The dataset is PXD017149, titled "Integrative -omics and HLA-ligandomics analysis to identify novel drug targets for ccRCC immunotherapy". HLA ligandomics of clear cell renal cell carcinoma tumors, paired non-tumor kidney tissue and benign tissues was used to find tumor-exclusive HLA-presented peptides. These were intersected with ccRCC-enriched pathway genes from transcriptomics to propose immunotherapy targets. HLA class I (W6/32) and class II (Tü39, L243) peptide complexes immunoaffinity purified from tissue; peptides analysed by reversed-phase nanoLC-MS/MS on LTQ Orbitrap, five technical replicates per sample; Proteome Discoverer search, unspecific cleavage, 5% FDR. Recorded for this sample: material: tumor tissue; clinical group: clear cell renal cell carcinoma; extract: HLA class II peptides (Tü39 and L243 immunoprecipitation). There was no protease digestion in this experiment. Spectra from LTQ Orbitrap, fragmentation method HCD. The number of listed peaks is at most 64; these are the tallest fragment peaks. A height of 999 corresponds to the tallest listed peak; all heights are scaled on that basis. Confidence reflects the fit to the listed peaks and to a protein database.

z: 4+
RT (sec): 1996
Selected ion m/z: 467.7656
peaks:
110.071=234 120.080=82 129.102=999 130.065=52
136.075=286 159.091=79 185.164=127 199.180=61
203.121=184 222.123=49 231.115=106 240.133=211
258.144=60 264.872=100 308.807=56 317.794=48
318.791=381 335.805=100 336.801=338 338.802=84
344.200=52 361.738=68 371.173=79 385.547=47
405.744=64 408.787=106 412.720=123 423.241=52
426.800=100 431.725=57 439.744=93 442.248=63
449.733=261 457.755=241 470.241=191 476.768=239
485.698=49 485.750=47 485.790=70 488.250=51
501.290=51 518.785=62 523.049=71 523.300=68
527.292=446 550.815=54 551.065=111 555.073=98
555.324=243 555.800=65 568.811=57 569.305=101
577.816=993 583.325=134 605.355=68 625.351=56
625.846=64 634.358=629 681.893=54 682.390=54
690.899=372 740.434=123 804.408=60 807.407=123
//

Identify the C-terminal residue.
Residue: glycine (G).

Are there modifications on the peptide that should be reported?
No modifications to list.

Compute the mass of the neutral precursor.
1867.033 Da [(m/z − 1.00728) × 4].

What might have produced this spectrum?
{"EKMVIITTKSVSRYRG": "very strong"}

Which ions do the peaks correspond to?
412.720,y7 2+
476.768,y8 2+
527.292,y9 2+
577.816,y10 2+
385.547,y10 3+
634.358,y11 2+
423.241,y11 3+
690.899,y12 2+
740.434,y13 2+
258.144,b2
488.250,b4
807.407,y7-NH3
568.811,y10-H2O 2+
569.305,y10-NH3 2+
625.351,y11-H2O 2+
625.846,y11-NH3 2+
681.893,y12-H2O 2+
682.390,y12-NH3 2+
240.133,b2-H2O
371.173,b3-H2O
470.241,b4-H2O
583.325,b5-H2O
203.121,int MV-CO
231.115,int MV
344.200,int MVI
136.075,imm(Y)

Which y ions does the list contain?
y7, y8, y9, y10, y11, y12 and y13.